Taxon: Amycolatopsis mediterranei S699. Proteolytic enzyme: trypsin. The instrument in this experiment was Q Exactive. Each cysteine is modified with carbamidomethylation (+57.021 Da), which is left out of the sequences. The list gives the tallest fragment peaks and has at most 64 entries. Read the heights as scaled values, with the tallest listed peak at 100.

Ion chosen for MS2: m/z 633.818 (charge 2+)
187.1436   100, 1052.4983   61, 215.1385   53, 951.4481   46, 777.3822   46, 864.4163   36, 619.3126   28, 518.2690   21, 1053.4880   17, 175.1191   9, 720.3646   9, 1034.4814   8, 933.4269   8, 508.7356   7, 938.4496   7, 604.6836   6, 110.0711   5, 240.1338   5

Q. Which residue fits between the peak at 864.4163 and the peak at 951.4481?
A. Spacing 87.0318 -> serine (S), residue mass 87.0320.

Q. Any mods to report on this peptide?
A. No.

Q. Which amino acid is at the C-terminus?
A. That is arginine (R).

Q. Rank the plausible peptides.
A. TLTSSGTTGAGASR
Posterior probability: 0.99

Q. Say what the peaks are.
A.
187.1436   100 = a2, 1052.4983   61 = y12, 215.1385   53 = b2, 951.4481   46 = y11, 777.3822   46 = y9, 864.4163   36 = y10, 619.3126   28 = y7, 518.2690   21 = y6, 1053.4880   17 = unassigned, 175.1191   9 = y1, 720.3646   9 = y8, 1034.4814   8 = y12-H2O, 933.4269   8 = y11-H2O, 508.7356   7 = unassigned, 938.4496   7 = unassigned, 604.6836   6 = unassigned, 110.0711   5 = unassigned, 240.1338   5 = unassigned